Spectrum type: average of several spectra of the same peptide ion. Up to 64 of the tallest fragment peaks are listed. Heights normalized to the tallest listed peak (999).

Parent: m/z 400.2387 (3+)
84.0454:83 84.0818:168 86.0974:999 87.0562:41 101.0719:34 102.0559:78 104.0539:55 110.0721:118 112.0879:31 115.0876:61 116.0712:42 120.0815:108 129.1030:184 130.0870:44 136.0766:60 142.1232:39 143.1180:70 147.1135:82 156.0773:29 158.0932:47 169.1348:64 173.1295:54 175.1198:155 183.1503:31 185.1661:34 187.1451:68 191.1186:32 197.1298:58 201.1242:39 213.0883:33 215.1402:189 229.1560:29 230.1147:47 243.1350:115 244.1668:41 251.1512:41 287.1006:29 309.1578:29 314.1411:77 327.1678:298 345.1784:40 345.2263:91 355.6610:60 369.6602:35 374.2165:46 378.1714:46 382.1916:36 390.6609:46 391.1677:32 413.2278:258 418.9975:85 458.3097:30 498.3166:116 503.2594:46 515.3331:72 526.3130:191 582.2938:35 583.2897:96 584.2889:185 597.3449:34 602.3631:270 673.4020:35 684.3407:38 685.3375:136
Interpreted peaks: y1+ 175.1198 | y3+ 345.2263 | y4+ 458.3097 | y5+ 515.3331 | y6+ 602.3631 | y7+ 673.4020 | b4+ 413.2278 | b5+ 526.3130 | b6+ 597.3449 | y1-NH3+ 158.0932 | a5+ 498.3166 | imm L/I 86.0974 | imm N 87.0562 | imm R-NH3 112.0879
Best candidate: RAANLASGLGLR
Reliability: 99%
Mods: none; Bonds covered: 7 of 11

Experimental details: Species: Escherichia coli. Ion dissociation was performed by HCD.